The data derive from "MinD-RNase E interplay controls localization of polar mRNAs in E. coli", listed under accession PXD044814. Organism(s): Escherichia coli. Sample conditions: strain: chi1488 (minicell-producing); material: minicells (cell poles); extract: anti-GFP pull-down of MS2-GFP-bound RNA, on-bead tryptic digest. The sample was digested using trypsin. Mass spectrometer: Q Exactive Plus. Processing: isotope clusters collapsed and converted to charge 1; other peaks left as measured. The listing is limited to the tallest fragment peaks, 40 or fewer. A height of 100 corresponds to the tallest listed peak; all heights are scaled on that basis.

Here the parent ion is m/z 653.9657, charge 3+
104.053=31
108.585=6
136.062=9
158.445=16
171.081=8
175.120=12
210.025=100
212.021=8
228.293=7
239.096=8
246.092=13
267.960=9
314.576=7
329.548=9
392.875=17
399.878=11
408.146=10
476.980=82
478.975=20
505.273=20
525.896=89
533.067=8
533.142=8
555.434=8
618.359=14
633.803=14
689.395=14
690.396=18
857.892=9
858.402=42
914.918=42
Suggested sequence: MNTEATHDQNEALTTGAR (0.90)
Modifications: none | Mass error: +0.0 ppm | Explained intensity: 23% | Bond coverage: 6 of 17 | Protein: Cytoskeleton protein RodZ (rodZ, Q7ABM8) | Residues the ladder does not order: T3-E11, T14-A17
Fragment matches: imm(M) = 104.053 | y1 = 175.120 | b2 = 246.092 | y5 = 505.273 | y6 = 618.359 | y7 = 689.395 | y16++ = 857.892 | y17++ = 914.918